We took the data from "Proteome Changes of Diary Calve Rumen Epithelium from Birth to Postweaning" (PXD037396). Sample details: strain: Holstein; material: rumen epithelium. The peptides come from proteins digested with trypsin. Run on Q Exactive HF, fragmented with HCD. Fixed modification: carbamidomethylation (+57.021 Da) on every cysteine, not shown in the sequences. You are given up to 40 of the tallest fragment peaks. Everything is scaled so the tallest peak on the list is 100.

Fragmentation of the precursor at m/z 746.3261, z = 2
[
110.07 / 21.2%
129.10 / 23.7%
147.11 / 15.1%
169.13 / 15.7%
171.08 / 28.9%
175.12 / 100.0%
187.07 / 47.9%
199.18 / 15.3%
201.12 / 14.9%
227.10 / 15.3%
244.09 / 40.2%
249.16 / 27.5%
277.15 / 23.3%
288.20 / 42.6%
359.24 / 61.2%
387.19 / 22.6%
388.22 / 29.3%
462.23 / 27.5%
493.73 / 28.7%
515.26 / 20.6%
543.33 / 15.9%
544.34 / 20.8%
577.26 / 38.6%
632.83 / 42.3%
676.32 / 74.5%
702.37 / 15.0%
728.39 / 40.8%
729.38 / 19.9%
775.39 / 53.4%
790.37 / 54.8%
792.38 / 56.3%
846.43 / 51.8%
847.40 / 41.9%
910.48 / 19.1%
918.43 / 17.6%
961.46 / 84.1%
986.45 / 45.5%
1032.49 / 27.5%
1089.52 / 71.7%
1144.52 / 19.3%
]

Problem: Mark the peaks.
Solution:
- y1, 175.12
- y4, 462.23
- y5, 577.26
- y6, 676.32
- y7, 775.39
- y8, 846.43
- y9, 961.46
- y10, 1032.49
- y11, 1089.52
- internal-GEG, 244.09

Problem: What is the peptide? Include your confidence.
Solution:
1) ESGEGADAVVDEASR - 99%

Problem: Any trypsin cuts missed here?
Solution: No.